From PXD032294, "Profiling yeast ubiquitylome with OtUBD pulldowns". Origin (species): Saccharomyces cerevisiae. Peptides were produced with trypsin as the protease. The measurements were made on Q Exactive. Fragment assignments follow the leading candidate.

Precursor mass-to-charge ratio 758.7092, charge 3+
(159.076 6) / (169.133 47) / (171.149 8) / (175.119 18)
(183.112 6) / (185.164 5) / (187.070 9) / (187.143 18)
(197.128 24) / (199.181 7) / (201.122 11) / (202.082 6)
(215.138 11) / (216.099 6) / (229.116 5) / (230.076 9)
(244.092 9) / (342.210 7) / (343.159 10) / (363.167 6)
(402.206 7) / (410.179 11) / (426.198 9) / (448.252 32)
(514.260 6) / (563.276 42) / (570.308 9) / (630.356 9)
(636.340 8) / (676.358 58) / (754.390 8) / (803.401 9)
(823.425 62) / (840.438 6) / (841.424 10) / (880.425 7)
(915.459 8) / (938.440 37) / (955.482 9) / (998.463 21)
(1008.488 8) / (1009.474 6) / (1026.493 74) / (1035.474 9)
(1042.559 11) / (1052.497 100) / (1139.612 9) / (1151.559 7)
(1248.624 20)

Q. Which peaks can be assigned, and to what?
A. 159.076: a2, 169.133: internal PV-CO, 175.119: y1, 187.070: b2, 197.128: internal PV, 201.122: internal ID-CO, 202.082: internal ND-CO, 216.099: a3, 229.116: internal ID, 230.076: internal ND, 244.092: b3, 410.179: internal HSGQ, 426.198: internal PVND, 448.252: y4, 563.276: y5, 676.358: y6, 754.390: b7, 823.425: y7, 841.424: b8, 880.425: b9-H2O, 938.440: y8, 1008.488: b10-H2O, 1009.474: b10-NH3, 1026.493: b10, 1035.474: y9-NH3, 1052.497: y9, 1151.559: y10, 1248.624: y11

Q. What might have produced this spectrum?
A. ADGFLIHSGQPVNDFIDTATR
Chance of being right: 0.99

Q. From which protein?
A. Small ribosomal subunit protein uS3 (RPS3, P05750), residues 153 to 173.

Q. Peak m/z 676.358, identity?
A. The ion y6 accounts for m/z 676.358: the last 6 residues (IDTATR), charge 1+.